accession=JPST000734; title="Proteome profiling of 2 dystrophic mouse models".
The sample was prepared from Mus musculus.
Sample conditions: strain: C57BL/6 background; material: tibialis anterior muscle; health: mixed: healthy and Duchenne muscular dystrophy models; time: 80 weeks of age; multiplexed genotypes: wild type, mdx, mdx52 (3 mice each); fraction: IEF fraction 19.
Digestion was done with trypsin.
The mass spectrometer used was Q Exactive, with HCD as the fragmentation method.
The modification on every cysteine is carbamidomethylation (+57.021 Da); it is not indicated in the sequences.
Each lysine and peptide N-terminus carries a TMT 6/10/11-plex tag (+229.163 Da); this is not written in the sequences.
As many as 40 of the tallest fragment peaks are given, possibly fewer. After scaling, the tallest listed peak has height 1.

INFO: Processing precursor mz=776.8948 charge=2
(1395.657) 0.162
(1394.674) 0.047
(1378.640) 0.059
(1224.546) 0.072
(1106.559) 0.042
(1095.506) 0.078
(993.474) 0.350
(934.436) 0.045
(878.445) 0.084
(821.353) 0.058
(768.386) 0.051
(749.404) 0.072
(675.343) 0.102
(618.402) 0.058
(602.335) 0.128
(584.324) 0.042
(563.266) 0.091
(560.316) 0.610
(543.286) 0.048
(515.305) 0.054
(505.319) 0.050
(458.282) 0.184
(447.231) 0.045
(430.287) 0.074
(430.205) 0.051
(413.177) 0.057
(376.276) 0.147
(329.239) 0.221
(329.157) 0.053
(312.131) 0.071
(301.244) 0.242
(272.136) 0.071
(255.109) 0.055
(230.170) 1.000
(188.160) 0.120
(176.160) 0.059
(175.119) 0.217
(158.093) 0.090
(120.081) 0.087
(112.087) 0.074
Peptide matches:
* VEGSFEDLTGNR [near certain, 99%]
Molecular formula: C63[13C]4H106N17[15N]O24 | Share of listed intensity explained: 80% | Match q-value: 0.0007 | Observed mass: 1551.775 Da | Stretches of unproven order: T9-N11
Assignments:
* 230.170 = intact tag
* 560.316 = y5
* 993.474 = b7
* 301.244 = a1
* 329.239 = b1
* 175.119 = y1
* 458.282 = b2
* 602.335 = b4
* 675.343 = y6
* 158.093 = y1-NH3
* 120.081 = immonium F
* 878.445 = b6
* 1095.506 = y10
* 430.287 = a2
* 112.087 = immonium R-NH3
* 1224.546 = y11
* 749.404 = b5
* 272.136 = y2-NH3
* 515.305 = b3
* 329.157 = y3-NH3
* 430.205 = y4-NH3
* 768.386 = precursor-NH3(2+)
* 543.286 = y5-NH3
* 934.436 = y8-NH3
* 447.231 = y4
* 584.324 = b4-H2O
* 1106.559 = b8